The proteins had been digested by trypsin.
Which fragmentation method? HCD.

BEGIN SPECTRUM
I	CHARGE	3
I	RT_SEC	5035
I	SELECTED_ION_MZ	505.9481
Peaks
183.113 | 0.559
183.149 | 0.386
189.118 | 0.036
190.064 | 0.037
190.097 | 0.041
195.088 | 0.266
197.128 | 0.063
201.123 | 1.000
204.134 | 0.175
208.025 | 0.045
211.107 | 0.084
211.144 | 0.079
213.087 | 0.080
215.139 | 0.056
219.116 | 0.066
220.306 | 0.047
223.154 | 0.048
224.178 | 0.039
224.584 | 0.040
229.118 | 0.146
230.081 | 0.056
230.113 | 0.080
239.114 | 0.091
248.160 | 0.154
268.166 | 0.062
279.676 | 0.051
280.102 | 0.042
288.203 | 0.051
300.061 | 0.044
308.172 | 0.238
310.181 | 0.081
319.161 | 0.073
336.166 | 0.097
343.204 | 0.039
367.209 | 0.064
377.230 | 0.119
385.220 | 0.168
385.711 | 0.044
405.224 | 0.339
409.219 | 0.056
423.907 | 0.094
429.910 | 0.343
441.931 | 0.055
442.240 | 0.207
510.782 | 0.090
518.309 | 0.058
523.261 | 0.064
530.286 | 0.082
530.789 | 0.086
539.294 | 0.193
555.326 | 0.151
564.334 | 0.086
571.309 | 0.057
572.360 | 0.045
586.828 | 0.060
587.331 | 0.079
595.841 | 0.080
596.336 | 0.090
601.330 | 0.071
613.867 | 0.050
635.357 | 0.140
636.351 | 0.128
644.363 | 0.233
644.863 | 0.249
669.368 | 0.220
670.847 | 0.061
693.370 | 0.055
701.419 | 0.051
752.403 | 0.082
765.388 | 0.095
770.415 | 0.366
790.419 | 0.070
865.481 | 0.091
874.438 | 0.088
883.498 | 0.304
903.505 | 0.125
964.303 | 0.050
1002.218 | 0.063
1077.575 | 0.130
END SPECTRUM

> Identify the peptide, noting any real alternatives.
- EVPIGHITNGIHTK, 99%

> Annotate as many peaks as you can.
PI-CO internal (183.15) | GH internal (195.09) | VP internal (197.13) | a2 (201.12) | b2-H2O (211.11) | PI internal (211.14) | IT internal (215.14) | b2 (229.12) | HT internal (239.11) | y2 (248.16) | PIG internal (268.17) | IGH internal (308.17) | y3-H2O (367.21) | y3 (385.22) | y7^2 (385.71) | PIGH internal (405.22) | GHIT internal (409.22) | y12^3 (429.91) | y9^2 (510.78) | PIGHI internal (518.31) | y10-H2O^2 (530.29) | y10-H2O^2 isotope (530.79) | y10^2 (539.29) | y5 (555.33) | y11-H2O^2 (586.83) | y11-H2O^2 isotope (587.33) | y11^2 (595.84) | y12-H2O^2 (635.36) | y12^2 (644.36) | y12^2 isotope (644.86) | y6 (669.37) | y7-H2O (752.40) | y7 (770.42) | y8-H2O (865.48) | y8 (883.50) | y10 (1077.58)